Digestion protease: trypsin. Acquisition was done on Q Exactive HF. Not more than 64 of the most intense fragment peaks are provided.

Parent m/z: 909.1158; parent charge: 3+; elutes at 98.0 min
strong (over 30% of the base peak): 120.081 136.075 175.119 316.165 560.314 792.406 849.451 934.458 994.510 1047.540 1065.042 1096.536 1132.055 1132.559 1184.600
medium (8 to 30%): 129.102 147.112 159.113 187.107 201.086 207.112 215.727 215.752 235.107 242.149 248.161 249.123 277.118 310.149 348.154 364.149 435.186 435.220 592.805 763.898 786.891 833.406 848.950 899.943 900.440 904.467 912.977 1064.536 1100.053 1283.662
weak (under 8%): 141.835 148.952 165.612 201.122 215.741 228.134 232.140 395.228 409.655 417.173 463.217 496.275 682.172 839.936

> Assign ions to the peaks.
120.081 = imm. F, 1184.600 = y11, 934.458 = y9, 1132.559 = y22(2+)+i, 1065.042 = y21-CH4SO(2+)+i, 136.075 = imm. Y, 1096.536 = y21(2+), 316.165 = b3-H2O, 792.406 = y16(2+), 560.314 = y5, 849.451 = y17(2+)+i, 994.510 = y19(2+), 1047.540 = y10, 175.119 = y1, 1132.055 = y22(2+), 277.118 = internal-FE, 848.950 = y17(2+), 1064.536 = y21-CH4SO(2+), 187.107 = b2, 833.406 = y8, 912.977 = y18(2+), 1100.053 = y22-CH4SO(2+), 435.186 = internal-SFEA, 207.112 = internal-SF-CO, 348.154 = internal-FEA, 249.123 = internal-FE-CO, 1283.662 = y12, 242.149 = internal-QL, 904.467 = y18-NH3(2+), 364.149 = internal-SFE, 235.107 = internal-SF, 592.805 = y11(2+), 159.113 = a2, 763.898 = y15(2+), 201.086 = internal-EA, 435.220 = a4, 228.134 = internal-LGG, 232.140 = y2, 463.217 = b4

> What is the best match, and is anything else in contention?
VSFEAGM[Oxidation]YQLGGSVVHLTTGDSQLGR
Estimated confidence: 0.99